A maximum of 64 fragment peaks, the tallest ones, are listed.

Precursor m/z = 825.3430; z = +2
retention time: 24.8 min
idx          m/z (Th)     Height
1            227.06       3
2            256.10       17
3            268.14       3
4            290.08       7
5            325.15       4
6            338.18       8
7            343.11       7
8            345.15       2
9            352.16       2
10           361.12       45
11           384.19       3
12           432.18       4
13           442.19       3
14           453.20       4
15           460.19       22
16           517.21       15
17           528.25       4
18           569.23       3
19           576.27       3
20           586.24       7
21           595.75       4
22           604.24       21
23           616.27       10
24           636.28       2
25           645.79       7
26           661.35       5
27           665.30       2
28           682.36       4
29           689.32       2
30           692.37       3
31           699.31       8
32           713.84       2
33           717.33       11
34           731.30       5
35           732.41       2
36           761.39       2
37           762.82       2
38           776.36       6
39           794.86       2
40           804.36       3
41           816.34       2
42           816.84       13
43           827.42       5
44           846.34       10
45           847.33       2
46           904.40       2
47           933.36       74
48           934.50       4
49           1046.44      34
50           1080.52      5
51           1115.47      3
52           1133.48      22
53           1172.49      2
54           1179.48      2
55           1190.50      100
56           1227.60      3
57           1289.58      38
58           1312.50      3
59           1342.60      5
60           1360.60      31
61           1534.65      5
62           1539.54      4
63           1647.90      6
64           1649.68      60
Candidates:
#1 DC[Propionamide]AVGSLSDDYDYR	probable
Monoisotopic mass: 1648.6675 Da
Precursor mass error: +2.4 ppm
Matched intensity: 84%
Backbone bonds with an ion: 12 of 13
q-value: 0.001
Precursor neutral mass: 1648.671 Da
Residues the ladder does not order: Y13-R14
Fragment assignments:
* 290.08 = b2
* 338.18 = y2
* 343.11 = b3-18
* 361.12 = b3
* 453.20 = y3
* 460.19 = b4
* 517.21 = b5
* 586.24 = b6-18
* 595.75 = y10^2
* 604.24 = b6
* 616.27 = y4
* 636.28 = y11-18^2
* 699.31 = b7-18
* 717.33 = b7
* 731.30 = y5
* 776.36 = a8
* 804.36 = b8
* 816.34 = prec-18^2
* 816.84 = prec-17^2
* 846.34 = y6
* 933.36 = y7
* 1046.44 = y8
* 1115.47 = y9-18
* 1133.48 = y9
* 1172.49 = y10-18
* 1179.48 = b11-18
* 1190.50 = y10
* 1289.58 = y11
* 1312.50 = b12
* 1342.60 = y12-18
* 1360.60 = y12
* 1534.65 = y13
* 1649.68 = prec

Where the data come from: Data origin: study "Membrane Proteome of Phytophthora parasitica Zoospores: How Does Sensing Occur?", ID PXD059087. The biological material was derived from Phytophthora nicotianae. The protease here was trypsin. MS instrument: timsTOF Pro.